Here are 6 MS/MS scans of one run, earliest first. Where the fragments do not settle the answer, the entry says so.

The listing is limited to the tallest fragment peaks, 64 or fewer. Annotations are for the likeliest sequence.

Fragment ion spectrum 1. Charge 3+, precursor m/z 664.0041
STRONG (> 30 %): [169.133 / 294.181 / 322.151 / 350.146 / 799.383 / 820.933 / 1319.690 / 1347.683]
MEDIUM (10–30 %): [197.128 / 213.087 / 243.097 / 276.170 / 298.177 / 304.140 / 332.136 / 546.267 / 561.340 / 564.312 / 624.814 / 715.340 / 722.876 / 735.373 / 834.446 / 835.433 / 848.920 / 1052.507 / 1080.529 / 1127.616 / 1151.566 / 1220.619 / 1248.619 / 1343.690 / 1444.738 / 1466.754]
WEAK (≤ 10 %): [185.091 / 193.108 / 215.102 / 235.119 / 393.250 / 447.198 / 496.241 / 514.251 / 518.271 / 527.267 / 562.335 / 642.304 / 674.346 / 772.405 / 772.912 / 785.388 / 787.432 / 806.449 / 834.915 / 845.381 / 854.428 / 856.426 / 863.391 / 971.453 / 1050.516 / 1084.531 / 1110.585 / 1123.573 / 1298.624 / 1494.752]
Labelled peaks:
mz,ion
185.091,a2
197.128,y3^2
213.087,b2
235.119,int HP
276.170,y2-H2O
294.181,y2
298.177,int PVT
322.151,a3
332.136,b3-H2O
350.146,b3
393.250,y3
447.198,b4
514.251,int PVTSE
518.271,a5
546.267,b5
561.340,y5
564.312,y10^2
642.304,b12-NH3^2
715.340,b13^2
722.876,y13^2
772.405,y14^2
772.912,y14^2 13C
787.432,y7
799.383,b15^2
820.933,y15^2
845.381,b8-H2O
848.920,b16^2
863.391,b8
1110.585,y10-NH3
1127.616,y10
1343.690,y12
1444.738,y13
Suggested sequence: [Delta:H(2)C(2)]-EGHPVTSEPSRPEPAVFK (prob. 85%); alternatively something else (prob. 15%)

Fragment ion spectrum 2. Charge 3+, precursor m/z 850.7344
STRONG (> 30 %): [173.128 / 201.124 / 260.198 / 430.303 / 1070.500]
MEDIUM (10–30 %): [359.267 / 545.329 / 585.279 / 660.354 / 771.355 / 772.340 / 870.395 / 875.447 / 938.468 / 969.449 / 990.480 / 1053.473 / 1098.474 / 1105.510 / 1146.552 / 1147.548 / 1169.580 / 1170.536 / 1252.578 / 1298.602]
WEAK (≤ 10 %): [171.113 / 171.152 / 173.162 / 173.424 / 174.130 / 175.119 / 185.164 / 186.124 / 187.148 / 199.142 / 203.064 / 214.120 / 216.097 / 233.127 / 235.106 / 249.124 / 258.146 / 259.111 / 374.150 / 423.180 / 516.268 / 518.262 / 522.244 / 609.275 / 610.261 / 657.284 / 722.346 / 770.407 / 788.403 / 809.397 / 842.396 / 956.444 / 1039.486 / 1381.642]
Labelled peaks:
mz,ion
171.113,int AV
173.128,a2
174.130,a2 13C
186.124,int VN-CO
201.124,b2
203.064,int DS
214.120,int VN
216.097,int SQ
235.106,int SF
260.198,y2
359.267,y3
430.303,y4
545.329,y5
585.279,b11^2
660.354,y6
722.346,b7
770.407,y7-H2O
772.340,b14-NH3^2
788.403,y7
809.397,b8
875.447,y8
956.444,b9
990.480,y9
1053.473,b10-NH3
1070.500,b10
1105.510,y10
1169.580,b11
1252.578,y11
1298.602,b12
Suggested sequence: SIVNNGHSFNVEFDDSQDN[Deamidated]AVLK (prob. 99%)

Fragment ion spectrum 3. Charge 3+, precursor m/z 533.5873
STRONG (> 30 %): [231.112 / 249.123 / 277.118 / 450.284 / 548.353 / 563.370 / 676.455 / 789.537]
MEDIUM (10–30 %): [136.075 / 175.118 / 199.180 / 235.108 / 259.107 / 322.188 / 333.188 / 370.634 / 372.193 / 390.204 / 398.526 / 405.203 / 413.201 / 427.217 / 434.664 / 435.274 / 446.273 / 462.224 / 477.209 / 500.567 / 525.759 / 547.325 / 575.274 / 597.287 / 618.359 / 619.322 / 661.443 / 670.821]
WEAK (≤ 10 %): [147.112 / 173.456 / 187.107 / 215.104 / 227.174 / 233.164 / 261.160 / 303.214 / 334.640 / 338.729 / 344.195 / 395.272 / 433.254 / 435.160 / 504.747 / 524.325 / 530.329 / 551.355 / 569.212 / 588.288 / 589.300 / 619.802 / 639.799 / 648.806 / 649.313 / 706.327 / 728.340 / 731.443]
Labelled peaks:
mz,ion
175.118,y1
187.107,a2
215.104,b2
333.188,y3
413.201,y11^3
446.273,y4
462.224,y12^3
500.567,y13^3
547.325,y5
618.359,y6
731.443,y7
Suggested sequence: VDFPQDQLATLTGR + a calcium ion in place of two protons (+37.947 Da) (site open) (prob. 40%); alternatively something else (prob. 60%)

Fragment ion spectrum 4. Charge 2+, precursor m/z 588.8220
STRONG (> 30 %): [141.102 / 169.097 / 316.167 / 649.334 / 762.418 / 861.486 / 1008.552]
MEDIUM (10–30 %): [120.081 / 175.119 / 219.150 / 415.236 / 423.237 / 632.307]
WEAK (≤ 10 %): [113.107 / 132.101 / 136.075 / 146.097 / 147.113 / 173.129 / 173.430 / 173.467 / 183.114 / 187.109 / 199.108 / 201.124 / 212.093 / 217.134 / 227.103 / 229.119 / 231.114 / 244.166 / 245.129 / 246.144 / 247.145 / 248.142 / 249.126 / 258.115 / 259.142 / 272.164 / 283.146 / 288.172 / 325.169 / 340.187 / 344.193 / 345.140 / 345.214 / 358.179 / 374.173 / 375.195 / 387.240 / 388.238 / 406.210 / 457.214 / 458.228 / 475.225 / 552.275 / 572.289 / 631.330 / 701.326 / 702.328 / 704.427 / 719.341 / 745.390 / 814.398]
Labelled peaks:
mz,ion
120.081,immonium F
141.102,a2
169.097,b2
175.119,y1
199.108,int PE-CO
219.150,int FV-CO
227.103,int PE
231.114,int FT-H2O
247.145,int FV
249.126,int FT
259.142,y2-NH3
288.172,a3
316.167,b3
325.169,y5^2
340.187,int LPE
374.173,int PEF
387.240,a4
406.210,y3-NH3
415.236,b4
423.237,y3
552.275,y4
631.330,y5-H2O
632.307,y5-NH3
649.334,y5
745.390,y6-NH3
762.418,y6
861.486,y7
1008.552,y8
Suggested sequence: [Delta:H(2)C(2)]-AAFVLPEFTR (prob. 90%)

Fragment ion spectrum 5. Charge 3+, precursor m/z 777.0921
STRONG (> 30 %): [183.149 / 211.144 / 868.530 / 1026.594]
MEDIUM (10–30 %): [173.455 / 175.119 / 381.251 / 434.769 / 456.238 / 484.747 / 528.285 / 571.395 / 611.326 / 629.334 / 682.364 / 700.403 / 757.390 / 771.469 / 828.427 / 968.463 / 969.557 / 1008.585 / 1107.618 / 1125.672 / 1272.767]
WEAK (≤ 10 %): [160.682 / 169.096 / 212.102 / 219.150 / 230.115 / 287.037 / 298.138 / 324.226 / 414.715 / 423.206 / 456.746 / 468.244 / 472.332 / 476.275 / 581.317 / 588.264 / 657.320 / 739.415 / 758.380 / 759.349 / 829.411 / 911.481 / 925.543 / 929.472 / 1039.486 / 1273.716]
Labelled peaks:
mz,ion
169.096,int PA
175.119,y1
183.149,a2
211.144,b2
212.102,int TAG-H2O
230.115,int TAG
298.138,int PAE
324.226,b3
381.251,b4
434.769,y8^2
468.244,int PAEVA
472.332,y4
528.285,b5
571.395,y5
611.326,b6-H2O
629.334,b6
682.364,b7-H2O
757.390,b8
771.469,y7
828.427,b9
868.530,y8
911.481,b10-H2O
929.472,b10
969.557,y9
1008.585,y10-H2O
1026.594,y10
1107.618,y23-H2O^2
1125.672,y11
Suggested sequence: [Delta:H(2)C(2)]-ALIGM[Oxidation]TAGATGAFVGTPAEVALIR (prob. 90%)

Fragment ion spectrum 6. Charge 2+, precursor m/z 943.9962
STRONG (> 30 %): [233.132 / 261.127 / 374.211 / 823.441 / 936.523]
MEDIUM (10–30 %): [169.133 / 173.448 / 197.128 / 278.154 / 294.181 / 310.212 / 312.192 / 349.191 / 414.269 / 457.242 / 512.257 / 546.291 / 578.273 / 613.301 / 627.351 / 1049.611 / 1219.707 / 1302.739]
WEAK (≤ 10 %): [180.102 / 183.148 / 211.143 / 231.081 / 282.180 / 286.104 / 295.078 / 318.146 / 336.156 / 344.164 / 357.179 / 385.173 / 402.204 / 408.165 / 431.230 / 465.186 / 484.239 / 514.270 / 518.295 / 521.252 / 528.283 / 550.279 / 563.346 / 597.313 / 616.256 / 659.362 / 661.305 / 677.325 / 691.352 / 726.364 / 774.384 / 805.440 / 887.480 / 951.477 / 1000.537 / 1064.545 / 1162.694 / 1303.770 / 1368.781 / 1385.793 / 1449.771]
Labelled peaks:
mz,ion
183.148,int LP-CO
197.128,b2-CH4SO
211.143,int LP
233.132,a2
261.127,b2
278.154,y2
294.181,int PLT-H2O
295.078,int MM[Dioxidation]
310.212,b3-CH4SO
312.192,int PLT
318.146,int TYA-H2O
336.156,int TYA
349.191,y3
374.211,b3
408.165,int LMM[Dioxidation]
465.186,int LMM[Dioxidation]G
512.257,y4
546.291,int PLTYA
613.301,y5
661.305,b6-CH4SO
805.440,y7-H2O
823.441,y7
887.480,b8-CH4SO
936.523,y8
951.477,b8
1049.611,y9
1064.545,b9
1162.694,y10
1219.707,y11
Suggested sequence: M[Oxidation]LLMM[Dioxidation]GLLLPLTYAMK (prob. 70%); alternatively M[Oxidation]LLM[Dioxidation]MGLLLPLTYAMK (prob. 15%)
These differ only in where the modification sits.

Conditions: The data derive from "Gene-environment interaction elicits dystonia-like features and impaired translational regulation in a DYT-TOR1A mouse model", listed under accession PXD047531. The sample analysed here came from Mus musculus. Recorded for this sample: material: cerebral cortex; treatment: naive (no nerve injury); fraction: 5. Digestion of the proteins employed trypsin. The fragmentation method was HCD, and the measurements were made on Orbitrap Fusion.